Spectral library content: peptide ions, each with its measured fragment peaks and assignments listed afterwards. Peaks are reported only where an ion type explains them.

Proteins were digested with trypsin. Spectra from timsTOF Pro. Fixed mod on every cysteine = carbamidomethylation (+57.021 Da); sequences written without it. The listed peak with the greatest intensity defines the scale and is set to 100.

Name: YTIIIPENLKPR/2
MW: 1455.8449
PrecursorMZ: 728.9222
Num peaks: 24
265.114 4 b2
272.168 2 y2
341.141 1 internal-PEN
350.201 3 a3
360.189 24 b3-H2O
378.202 7 b3
463.288 11 a4
473.280 1 b4-H2O
483.787 2 y8^2
491.279 29 b4
513.343 3 y4
586.358 2 b5-H2O
596.865 2 y10^2
604.367 3 b5
627.383 5 y5
719.906 2 p-H2O^2
756.434 2 y6
836.468 1 y7-NH3
853.477 100 y7
966.562 28 y8
1079.648 5 y9
1168.653 2 b10-NH3
1192.729 7 y10
1293.789 2 y11
Probability: 99%

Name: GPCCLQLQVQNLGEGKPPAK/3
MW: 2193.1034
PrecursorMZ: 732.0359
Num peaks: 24
356.187 14 internal-QVQ
392.221 10 y8^2
412.249 82 y4
448.760 23 y9^2
475.132 19 b4
560.227 9 a5
569.809 15 y11^2
588.222 27 b5
597.363 11 y6
680.673 13 y18^3
699.254 9 b6-NH3
716.276 53 b6
726.397 15 y7
739.908 17 y14^2
783.425 100 y8
829.364 17 b7
896.509 20 y9
940.504 9 y17^2
941.003 16 y17^2+i
957.415 41 b8
1010.550 29 y10
1056.496 17 b9
1167.506 9 b10-NH3
1184.539 13 b10
Probability: 95%